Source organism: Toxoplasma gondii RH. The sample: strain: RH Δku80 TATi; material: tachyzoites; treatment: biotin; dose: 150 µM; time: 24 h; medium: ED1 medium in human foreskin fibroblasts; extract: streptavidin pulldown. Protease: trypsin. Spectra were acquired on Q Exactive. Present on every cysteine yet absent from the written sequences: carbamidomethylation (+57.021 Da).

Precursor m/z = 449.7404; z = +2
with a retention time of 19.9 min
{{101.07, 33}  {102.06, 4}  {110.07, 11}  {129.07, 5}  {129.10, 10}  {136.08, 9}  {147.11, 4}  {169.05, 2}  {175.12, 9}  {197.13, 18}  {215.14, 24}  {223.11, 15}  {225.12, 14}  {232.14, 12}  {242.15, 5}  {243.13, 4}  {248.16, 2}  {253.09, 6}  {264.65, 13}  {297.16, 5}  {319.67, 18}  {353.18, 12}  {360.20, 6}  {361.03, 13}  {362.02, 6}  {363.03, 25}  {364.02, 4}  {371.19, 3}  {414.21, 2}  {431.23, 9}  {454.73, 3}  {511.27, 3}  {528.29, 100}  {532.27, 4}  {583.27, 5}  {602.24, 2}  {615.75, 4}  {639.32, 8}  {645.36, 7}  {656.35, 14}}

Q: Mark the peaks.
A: 175.12 [y1 +R], 232.14 [y2 +G], 360.20 [y3 +Q], 431.23 [y4 +A], 528.29 [y5 +P], 264.65 [y5 2+], 656.35 [y6 +Q], 243.13 [b2 +EL], 371.19 [b3 +Q], 414.21 [y4-NH3], 511.27 [y5-NH3], 639.32 [y6-NH3], 225.12 [b2-H2O], 353.18 [b3-H2O], 102.06 [a1], 215.14 [a2], 242.15 [internal-LQ], 297.16 [internal-QPA], 101.07 [Imm-Q]

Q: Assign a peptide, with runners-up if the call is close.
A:
  ELQPAQGR (99%)

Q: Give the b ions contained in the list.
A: b2 and b3.